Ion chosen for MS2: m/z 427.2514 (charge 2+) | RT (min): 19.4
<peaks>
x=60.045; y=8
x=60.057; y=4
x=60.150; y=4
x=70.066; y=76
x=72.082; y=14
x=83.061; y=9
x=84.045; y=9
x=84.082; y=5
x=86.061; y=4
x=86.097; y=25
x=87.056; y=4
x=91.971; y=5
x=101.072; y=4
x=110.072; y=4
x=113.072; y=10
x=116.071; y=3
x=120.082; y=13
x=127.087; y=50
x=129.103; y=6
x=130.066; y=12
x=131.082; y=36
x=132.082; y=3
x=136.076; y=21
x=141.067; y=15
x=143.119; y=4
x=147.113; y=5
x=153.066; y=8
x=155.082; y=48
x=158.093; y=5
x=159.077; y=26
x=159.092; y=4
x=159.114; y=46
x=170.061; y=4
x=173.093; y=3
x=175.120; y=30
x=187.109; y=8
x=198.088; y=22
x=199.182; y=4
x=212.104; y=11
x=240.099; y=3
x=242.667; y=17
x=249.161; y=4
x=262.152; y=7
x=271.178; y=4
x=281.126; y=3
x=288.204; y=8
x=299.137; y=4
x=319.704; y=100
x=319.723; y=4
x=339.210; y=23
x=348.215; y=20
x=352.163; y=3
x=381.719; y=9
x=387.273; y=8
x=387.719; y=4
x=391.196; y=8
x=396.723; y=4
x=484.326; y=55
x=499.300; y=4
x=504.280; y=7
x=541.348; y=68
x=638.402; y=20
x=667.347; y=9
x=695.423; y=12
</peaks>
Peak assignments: y1 (175.120) | y2 (288.204) | y3 (387.273) | y4 (484.326) | y4^2+ (242.667) | y5 (541.348) | y5^2+ (271.178) | y6 (638.402) | y6^2+ (319.704) | y7 (695.423) | y7^2+ (348.215) | b2 (159.077) | y1-17 (158.093) | b2-18 (141.067) | b3-18 (198.088) | b5-18 (352.163) | a2 (131.082) | internal-GP-28 (127.087) | internal-GP (155.082) | internal-GPG (212.104) | internal-SGPG (299.137) | imm. S (60.045) | imm. P (70.066) | imm. V (72.082) | imm. L/I (86.097)
Call: ASGPGPVIR, 99%
Molecular formula: C37H64N12O11 | Intensity explained: 70% | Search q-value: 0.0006 | From protein: EZH inhibitory protein (EZHIP, Q86X51) | Position in protein: 228-236

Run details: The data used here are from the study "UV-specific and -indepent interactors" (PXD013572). Organism(s): Homo sapiens. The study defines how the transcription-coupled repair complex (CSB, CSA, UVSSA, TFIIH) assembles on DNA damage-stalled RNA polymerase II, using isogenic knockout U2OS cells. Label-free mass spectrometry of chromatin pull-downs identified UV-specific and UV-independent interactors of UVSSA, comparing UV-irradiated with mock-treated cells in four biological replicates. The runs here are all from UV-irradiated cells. Sample conditions: strain: U2OS Flp-In/T-REx; material: cells, chromatin-enriched fraction; treatment: UV-C irradiation; dose: 20 J/m2; time: 1 h after UV; medium: DMEM with 10% fetal bovine serum. Proteins were digested with trypsin. Peptides were fragmented with HCD and the spectra were recorded on Q Exactive.